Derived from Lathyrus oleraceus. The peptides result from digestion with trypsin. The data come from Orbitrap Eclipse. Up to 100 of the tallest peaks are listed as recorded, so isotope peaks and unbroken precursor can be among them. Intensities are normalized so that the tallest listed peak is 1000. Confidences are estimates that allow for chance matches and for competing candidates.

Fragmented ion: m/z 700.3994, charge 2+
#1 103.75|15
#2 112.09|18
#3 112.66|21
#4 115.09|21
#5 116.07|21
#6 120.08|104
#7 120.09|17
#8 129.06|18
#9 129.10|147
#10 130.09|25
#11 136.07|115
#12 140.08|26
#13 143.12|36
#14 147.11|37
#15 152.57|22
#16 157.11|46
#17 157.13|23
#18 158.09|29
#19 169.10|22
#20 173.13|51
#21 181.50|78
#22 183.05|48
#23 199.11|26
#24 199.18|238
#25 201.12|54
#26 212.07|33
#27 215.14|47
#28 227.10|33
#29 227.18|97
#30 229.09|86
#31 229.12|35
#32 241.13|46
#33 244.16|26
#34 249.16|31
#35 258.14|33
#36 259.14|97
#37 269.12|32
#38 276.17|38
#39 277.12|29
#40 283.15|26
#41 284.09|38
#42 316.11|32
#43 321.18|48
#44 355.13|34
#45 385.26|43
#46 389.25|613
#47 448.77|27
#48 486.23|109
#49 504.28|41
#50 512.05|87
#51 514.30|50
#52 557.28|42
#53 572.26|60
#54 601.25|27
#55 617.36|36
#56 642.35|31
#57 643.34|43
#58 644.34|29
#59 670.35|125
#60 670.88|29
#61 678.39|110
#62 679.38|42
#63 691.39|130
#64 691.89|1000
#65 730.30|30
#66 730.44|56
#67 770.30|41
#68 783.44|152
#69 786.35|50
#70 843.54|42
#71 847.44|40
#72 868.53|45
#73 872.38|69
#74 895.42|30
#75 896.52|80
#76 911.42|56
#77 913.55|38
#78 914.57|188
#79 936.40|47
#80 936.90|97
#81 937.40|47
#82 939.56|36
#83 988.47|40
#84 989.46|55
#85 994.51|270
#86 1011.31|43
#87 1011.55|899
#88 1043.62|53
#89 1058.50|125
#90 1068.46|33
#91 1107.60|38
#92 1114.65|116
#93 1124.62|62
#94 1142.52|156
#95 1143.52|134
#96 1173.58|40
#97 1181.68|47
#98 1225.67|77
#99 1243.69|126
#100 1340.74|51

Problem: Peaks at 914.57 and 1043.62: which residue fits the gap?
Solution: Delta = 129.05; match: glutamate (E) (residue mass 129.04).

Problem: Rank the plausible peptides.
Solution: REAEAILLDITR
Conf.: near certain

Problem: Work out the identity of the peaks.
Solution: immonium R-NH3 (112.09), y1-H2O (157.11), y1-NH3 (158.09), internal IL-CO (199.18), internal LD-CO (201.12), internal IT (215.14), internal IL (227.18), internal LD (229.12), y2-NH3 (259.14), b2-NH3 (269.12), y2 (276.17), y3 (389.25), b8 2+ (448.77), b4 (486.23), y4 (504.28), b5 (557.28), y5 (617.36), b6 (670.35), prec-H2O 2+ (691.39), prec-NH3 2+ (691.89), y6 (730.44), b7 (783.44), y7 (843.54), a8 (868.53), b8 (896.52), y8 (914.57), b9-NH3 (994.51), b9 (1011.55), y9 (1043.62), b10-NH3 (1107.60), y10 (1114.65), b10 (1124.62), b11 (1225.67), y11 (1243.69)